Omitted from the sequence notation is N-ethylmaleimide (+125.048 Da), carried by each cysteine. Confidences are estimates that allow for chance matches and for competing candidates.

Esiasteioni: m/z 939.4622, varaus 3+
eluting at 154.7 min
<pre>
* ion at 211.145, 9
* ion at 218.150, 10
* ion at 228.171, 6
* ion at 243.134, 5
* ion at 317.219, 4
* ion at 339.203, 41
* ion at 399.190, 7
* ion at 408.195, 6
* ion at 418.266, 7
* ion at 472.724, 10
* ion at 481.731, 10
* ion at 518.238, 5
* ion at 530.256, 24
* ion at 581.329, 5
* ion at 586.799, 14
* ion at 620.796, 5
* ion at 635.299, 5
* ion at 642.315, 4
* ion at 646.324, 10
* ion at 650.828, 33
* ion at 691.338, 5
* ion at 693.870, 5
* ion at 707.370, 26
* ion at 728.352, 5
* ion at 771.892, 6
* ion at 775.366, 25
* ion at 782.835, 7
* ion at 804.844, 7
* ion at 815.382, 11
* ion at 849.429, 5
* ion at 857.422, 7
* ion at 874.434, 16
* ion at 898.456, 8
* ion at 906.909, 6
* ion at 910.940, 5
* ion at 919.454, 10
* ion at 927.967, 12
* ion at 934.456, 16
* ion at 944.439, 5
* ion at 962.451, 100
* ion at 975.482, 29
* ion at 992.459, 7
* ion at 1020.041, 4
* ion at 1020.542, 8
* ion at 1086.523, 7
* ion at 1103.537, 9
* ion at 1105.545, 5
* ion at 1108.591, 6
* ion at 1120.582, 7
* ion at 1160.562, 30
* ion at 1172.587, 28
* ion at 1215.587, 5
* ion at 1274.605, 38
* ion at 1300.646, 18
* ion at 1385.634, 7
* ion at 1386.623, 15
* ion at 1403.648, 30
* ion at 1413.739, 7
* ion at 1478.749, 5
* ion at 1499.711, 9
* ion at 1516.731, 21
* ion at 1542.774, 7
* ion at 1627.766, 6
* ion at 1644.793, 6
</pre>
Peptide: RPAQM[Oxidation]QSFPLQLENGQTVECTVAK, 99%
Modifications: oxidation on M5 | Elemental formula: C120H194N34O40S2 | Calculated monoisotopic mass: 2815.3633 Da | Backbone bonds with an ion: 17 of 23 | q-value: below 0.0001 | Protein: Protein argonaute-1 (AGO1, Q32KD4) | Neutral mass: 2815.365 Da | Residues the ladder does not order: R1-Q6, A23-K24
Peak identities:
218.15 y2
317.22 y3
418.27 y4
646.32 y5
775.37 y6
874.43 y7
975.48 y8
1103.54 y9
1160.56 y10
1274.61 y11
1403.65 y12
1516.73 y13
1644.79 y14
927.97 y16++
728.35 b6
815.38 b7
408.20 b7++
962.45 b8
481.73 b8++
530.26 b9++
1172.59 b10
586.80 b10++
1300.65 b11
650.83 b11++
1413.74 b12
707.37 b12++
1542.77 b13
771.89 b13++
857.42 b15++
1086.52 y9-NH3
1385.63 y12-H2O
1386.62 y12-NH3
1499.71 y13-NH3
1627.77 y14-NH3
919.45 y16-NH3++
399.19 b7-H2O++
898.46 b8-CH4SO
944.44 b8-H2O
472.72 b8-H2O++
1108.59 b10-CH4SO
642.32 b11-NH3++
934.46 a8
211.15 internal-PL
243.13 internal-LE
339.20 internal-PLQ
581.33 internal-PLQLE

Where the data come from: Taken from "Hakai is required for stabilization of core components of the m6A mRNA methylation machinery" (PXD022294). Species sampled: Drosophila melanogaster. Experimental condition: strain: S2R+; material: cells; genotype: control knockdown (lacZ dsRNA). Protein digestion was performed with trypsin. Acquisition details: instrument Q Exactive Plus, fragmentation HCD.